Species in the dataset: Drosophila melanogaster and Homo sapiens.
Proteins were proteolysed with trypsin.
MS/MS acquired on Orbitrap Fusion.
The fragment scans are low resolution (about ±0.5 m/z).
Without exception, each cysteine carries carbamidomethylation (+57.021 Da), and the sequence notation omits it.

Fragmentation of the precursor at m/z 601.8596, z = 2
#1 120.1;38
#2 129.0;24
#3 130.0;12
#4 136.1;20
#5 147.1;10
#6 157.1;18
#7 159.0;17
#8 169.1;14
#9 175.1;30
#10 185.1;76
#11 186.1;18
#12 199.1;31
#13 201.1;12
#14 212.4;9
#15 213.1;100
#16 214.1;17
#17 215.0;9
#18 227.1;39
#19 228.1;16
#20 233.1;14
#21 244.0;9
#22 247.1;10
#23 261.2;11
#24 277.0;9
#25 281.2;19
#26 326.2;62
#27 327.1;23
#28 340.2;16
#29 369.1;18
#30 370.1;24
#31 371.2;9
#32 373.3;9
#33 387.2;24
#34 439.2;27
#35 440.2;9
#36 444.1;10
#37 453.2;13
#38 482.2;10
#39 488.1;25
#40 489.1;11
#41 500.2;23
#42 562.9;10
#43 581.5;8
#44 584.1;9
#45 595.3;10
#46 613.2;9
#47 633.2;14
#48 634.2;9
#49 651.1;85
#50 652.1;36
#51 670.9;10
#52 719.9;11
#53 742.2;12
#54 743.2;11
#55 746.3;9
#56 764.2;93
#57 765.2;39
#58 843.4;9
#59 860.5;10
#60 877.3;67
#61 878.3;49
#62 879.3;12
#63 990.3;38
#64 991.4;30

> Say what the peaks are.
y1 = 175.1 | y3 = 387.2 | y4 = 488.1 | y5 = 651.1 | y6 = 764.2 | y7 = 877.3 | y8 = 990.3 | b2 = 213.1 | b3 = 326.2 | b4 = 439.2 | y1-H2O = 157.1 | y3-H2O = 369.1 | y3-NH3 = 370.1 | y6-H2O = 746.3 | a2 = 185.1 | immonium Y = 136.1 | b4 M+1 = 440.2 | y4 M+1 = 489.1 | y5 M+1 = 652.1 | y6 M+1 = 765.2 | y8 M+1 = 991.4

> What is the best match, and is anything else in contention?
VLILLYTPDR - very strong

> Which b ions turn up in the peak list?
b2, b3 and b4.

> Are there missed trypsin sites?
Count: 0.

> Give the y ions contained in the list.
y1, y3, y4, y5, y6, y7 and y8.

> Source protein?
Mediator of RNA polymerase II transcription subunit 25 (MED25, Q9VDR1, Drosophila melanogaster), residues 635 to 644.